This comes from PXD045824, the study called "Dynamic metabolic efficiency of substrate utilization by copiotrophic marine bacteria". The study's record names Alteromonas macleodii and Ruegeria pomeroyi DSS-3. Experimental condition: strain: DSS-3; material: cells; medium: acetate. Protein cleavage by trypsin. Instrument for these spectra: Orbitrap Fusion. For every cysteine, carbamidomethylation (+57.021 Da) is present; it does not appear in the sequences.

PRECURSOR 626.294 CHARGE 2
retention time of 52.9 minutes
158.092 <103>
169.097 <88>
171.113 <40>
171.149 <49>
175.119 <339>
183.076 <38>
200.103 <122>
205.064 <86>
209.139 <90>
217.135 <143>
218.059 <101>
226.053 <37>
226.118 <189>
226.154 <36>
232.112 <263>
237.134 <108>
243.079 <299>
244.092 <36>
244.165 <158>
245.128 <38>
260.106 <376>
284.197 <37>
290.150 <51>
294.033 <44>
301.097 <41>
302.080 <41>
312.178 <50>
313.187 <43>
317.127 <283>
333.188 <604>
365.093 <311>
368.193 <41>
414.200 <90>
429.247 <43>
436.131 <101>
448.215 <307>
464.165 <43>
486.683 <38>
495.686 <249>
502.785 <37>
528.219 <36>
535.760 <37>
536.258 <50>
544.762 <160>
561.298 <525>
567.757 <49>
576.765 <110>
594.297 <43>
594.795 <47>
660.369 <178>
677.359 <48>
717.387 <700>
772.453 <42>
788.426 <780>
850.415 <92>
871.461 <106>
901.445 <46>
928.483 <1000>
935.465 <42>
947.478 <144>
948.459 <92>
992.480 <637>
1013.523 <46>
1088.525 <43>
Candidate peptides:
1. VCGM[+15.9949]AGVLDSAR, probability 99%
Mods: oxidation on M4
Calculated monoisotopic mass: 1250.5747 Da
Matched intensity: 72%
Bonds covered: 10 of 11
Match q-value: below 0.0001
From protein: Malate dehydrogenase (mdh, Q5LXE1)
Taxon: Ruegeria pomeroyi
Observed mass: 1250.573 Da
Stretches of unproven order: S10-A11
Annotation: 928.483 (y10-CH4SO), 788.426 (y8), 717.387 (y7), 992.480 (y10), 333.188 (y3), 561.298 (y5), 260.106 (b2), 175.119 (y1), 365.093 (CGM[+15.9949] internal), 448.215 (y4), 317.127 (b3), 232.112 (a2), 660.369 (y6), 544.762 (y11-CH4SO 2+), 576.765 (y11 2+), 871.461 (y9-CH4SO), 158.092 (y1-NH3), 218.059 (CG internal), 436.131 (CGM[+15.9949]A internal), 205.064 (GM[+15.9949] internal), 567.757 (y11-H2O 2+), 594.795 (p-CH4SO 2+ iso1), 464.165 (b4), 594.297 (p-CH4SO 2+), 935.465 (y9), 528.219 (b6-CH4SO)